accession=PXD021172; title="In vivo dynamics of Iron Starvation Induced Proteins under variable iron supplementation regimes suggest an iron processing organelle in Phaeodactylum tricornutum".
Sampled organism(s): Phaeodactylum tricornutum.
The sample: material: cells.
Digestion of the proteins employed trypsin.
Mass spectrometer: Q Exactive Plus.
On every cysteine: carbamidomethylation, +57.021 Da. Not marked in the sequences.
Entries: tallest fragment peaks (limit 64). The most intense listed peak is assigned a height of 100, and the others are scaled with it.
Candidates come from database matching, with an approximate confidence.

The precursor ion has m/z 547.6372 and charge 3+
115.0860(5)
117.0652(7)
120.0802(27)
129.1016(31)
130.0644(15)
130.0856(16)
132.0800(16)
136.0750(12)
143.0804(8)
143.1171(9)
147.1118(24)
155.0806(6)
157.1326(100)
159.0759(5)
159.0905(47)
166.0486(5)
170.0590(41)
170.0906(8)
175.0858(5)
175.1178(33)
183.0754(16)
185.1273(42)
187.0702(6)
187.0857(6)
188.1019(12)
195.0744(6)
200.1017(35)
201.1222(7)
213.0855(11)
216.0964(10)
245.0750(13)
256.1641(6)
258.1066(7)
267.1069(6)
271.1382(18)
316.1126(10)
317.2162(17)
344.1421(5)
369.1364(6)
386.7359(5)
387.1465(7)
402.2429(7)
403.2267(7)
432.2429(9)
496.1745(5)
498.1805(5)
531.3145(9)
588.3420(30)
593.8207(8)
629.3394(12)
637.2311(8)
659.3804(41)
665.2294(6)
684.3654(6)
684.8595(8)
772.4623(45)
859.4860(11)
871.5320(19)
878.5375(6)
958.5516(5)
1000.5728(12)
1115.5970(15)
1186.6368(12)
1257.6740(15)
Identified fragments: 157.1326 = a2, 772.4623 = y7, 185.1273 = b2, 659.3804 = y6, 200.1017 = int AQ, 175.1178 = y1, 588.3420 = y5, 871.5320 = y8, 271.1382 = int AQA, 1257.6740 = y12, 1115.5970 = y10, 245.0750 = int DE, 629.3394 = y12²⁺, 1000.5728 = y9, 1186.6368 = y11, 316.1126 = int ADE, 684.8595 = y13-NH3²⁺, 593.8207 = y11²⁺, 143.0804 = int AA, 403.2267 = y3, 387.1465 = int AADE, 258.1066 = int AAD, 187.0702 = int AD, 684.3654 = y13-H2O²⁺, 256.1641 = b3, 344.1421 = int DEV, 159.0759 = int AD-CO, 386.7359 = y7²⁺, 115.0860 = int AA-CO
Putative IDs:
#1 AIAQAADEVLAGKLDR | 99%
Mods: none
Molecular formula: C70H121N21O24
Error: +0.3 ppm
Matched intensity: 55%
Cleavages seen: 12 of 15
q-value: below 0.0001
From protein: Fumarate lyase N-terminal domain-containing protein (PTTT1_LOCUS13707, A0A8J9X4Z8)
Taxon: Phaeodactylum tricornutum
Observed mass: 1639.890 Da
Residues whose order the peaks leave open: A1-I2, G12-K13, L14-D15
Apparently also in the isolation window: WNDEHVTNLVDGIK (3+), giving 147.1118 = y1, 317.2162 = y3, 432.2429 = y4, 531.3145 = y5, 859.4860 = y8, 958.5516 = y9